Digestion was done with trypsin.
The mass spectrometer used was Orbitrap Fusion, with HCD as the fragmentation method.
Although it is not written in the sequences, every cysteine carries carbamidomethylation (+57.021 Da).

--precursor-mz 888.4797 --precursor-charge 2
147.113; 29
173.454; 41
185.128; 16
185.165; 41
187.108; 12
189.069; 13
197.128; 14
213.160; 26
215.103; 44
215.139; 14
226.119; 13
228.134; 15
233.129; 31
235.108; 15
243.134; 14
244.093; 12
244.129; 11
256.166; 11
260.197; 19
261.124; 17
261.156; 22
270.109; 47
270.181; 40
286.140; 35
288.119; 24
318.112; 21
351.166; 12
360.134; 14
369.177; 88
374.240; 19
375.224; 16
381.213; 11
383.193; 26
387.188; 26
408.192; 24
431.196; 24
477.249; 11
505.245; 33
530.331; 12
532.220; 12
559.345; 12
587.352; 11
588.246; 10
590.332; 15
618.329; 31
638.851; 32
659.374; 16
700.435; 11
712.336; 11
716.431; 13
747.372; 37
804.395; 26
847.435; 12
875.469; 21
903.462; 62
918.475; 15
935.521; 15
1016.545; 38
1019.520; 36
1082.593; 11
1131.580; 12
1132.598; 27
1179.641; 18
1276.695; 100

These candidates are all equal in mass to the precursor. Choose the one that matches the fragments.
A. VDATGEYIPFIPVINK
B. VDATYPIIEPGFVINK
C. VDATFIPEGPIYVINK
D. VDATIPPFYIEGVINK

It's D: VDATIPPFYIEGVINK. Match counts for b and y ions: 6 for A, 6 for B, 6 for C and 13 for D.

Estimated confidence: 99%
What each peak is:
* 147.113 = y1
* 187.108 = a2
* 215.103 = b2
* 244.129 = y2-NH3
* 261.156 = y2
* 270.109 = internal DAT-H2O
* 270.181 = internal GVI
* 286.140 = b3
* 288.119 = internal DAT
* 369.177 = b4-H2O
* 374.240 = y3
* 387.188 = b4
* 408.192 = internal PFY
* 505.245 = internal PPFY
* 530.331 = y5
* 618.329 = internal PPFYI
* 638.851 = y11^2+
* 659.374 = y6
* 747.372 = internal PPFYIE
* 935.521 = y8
* 1082.593 = y9
* 1179.641 = y10
* 1276.695 = y11